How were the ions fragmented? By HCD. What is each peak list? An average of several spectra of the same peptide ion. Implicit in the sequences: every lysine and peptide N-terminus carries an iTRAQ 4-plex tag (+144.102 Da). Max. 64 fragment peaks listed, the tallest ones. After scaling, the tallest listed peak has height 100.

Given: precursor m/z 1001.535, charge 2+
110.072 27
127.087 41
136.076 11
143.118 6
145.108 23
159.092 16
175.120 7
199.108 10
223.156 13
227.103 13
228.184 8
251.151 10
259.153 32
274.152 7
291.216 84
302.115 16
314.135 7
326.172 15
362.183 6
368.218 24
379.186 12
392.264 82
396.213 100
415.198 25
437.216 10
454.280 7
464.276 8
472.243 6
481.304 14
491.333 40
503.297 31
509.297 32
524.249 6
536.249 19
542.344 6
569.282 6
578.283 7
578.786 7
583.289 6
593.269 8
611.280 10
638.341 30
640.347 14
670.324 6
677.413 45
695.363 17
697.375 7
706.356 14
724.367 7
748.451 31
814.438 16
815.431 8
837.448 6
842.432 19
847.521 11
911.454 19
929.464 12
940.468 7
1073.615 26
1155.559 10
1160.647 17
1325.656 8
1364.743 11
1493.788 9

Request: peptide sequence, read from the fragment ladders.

The precursor sits at m/z 1001.535 with charge 2+, so the neutral mass is 2001.055 Da.

y-ion series, C-terminus onward, starting at 19.018 (water plus a proton):
y1 291.216: +272.198 = K(+144.10)
y2 392.264: +101.048 = T
y3 491.333: +99.069 = V
y4 677.413: +186.080 = W
y5 748.451: +71.038 = A
y6 847.521: +99.070 = V
y8 1073.615: +226.094 = possibly E + P (order not shown)
y9 1160.647: +87.032 = S
y11 1364.743: +204.096 = possibly F + G (order not shown)
y12 1493.788: +129.045 = E
Final y -> MH+: 508.27 = an unread stretch

Here is the b series, read from the N-terminus and starting from a proton (1.007):
b1 259.153: +258.146 = N with the terminal +144.10
b2 396.213: +137.060 = H
b3 509.297: +113.084 = L/I
b4 638.341: +129.044 = E
b5 695.363: +57.022 = G
b6 842.432: +147.069 = F
b7 929.464: +87.032 = S
b9 1155.559: +226.095 = possibly E + P (order not shown)
b11 1325.656: +170.097 = possibly A + V, or G + L/I (order not shown)

Together the steps give NHLEGFS(226.095 Da)VAWVTK, with each open stretch written as its mass. Leu and Ile weigh the same, so both are written L.

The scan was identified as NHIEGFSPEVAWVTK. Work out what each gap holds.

226.095 = PE (calculated 226.095)
Whole peptide: calculated 2001.056 Da, measured 2001.055.

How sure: 99%
Assignments: [(110.072, "immonium H"), (145.108, "whole tag"), (159.092, "immonium W"), (199.108, "internal PE-CO"), (223.156, "internal HI-CO"), (227.103, "internal PE"), (251.151, "internal HI"), (259.153, "b(1)"), (291.216, "y(1)"), (314.135, "internal SPE"), (326.172, "internal PEV"), (368.218, "a(2)"), (379.186, "b(2)-NH3"), (392.264, "y(2)"), (396.213, "b(2)"), (437.216, "internal HIEG"), (481.304, "a(3)"), (491.333, "y(3)"), (509.297, "b(3)"), (569.282, "b(9)-H2O++"), (578.283, "b(9)++"), (578.786, "b(9)++ iso1"), (583.289, "internal PEVAW"), (638.341, "b(4)"), (677.413, "y(4)"), (695.363, "b(5)"), (748.451, "y(5)"), (814.438, "a(6)"), (815.431, "a(6) iso1"), (842.432, "b(6)"), (847.521, "y(6)"), (911.454, "b(7)-H2O"), (929.464, "b(7)"), (1073.615, "y(8)"), (1155.559, "b(9)"), (1160.647, "y(9)"), (1325.656, "b(11)"), (1364.743, "y(11)"), (1493.788, "y(12)")]